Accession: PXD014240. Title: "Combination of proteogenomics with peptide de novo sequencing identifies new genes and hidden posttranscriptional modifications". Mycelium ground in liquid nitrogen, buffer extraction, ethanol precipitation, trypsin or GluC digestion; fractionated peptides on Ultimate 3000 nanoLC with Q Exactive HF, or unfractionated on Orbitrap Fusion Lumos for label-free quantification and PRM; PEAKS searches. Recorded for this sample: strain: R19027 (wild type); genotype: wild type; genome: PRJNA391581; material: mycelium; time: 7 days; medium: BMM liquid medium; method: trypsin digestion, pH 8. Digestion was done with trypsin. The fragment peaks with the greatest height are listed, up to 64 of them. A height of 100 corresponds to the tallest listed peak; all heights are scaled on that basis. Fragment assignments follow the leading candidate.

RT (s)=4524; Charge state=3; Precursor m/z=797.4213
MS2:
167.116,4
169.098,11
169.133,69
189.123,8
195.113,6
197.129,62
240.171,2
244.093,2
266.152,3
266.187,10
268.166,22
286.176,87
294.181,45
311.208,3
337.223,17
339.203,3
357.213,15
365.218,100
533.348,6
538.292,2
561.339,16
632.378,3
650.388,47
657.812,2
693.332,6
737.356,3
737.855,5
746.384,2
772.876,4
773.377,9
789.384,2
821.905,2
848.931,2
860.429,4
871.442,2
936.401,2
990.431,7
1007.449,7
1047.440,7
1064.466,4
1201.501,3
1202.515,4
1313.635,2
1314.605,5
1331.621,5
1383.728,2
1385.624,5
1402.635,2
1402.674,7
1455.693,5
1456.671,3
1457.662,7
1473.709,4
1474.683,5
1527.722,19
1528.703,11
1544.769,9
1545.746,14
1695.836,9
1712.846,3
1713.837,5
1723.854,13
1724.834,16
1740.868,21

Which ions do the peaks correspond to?
y_2	189.12
b_2	244.09
y_3-H2O	268.17
y_3	286.18
int PVP	294.18
y_4-H2O	339.20
y_4	357.21
int APVP	365.22
int PVPPVA	561.34
y_7	650.39
b_13-NH3^2	657.81
b_14-NH3^2	693.33
b_15^2	737.36
b_16^2	772.88
b_9-NH3	990.43
b_9	1007.45
b_10-NH3	1047.44
b_10	1064.47
b_13-H2O	1313.64
b_13-NH3	1314.61
b_13	1331.62
b_14-NH3	1385.62
b_14	1402.67
b_15-H2O	1455.69
b_15-NH3	1456.67
b_15	1473.71
b_16-NH3	1527.72
b_18-NH3	1723.85
b_18	1740.87

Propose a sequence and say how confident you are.
QDDLNVNHAGPGLAAAPVPPVAPVA
Assignment confidence: very high

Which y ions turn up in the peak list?
y2, y3, y4 and y7.

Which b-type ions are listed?
b2, b9, b10, b13, b14, b15, b16 and b18.

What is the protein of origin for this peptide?
CCHC-type domain-containing protein (SMACR_07647, A0A8S8ZY21), residues 199 to 223.

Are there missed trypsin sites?
Zero.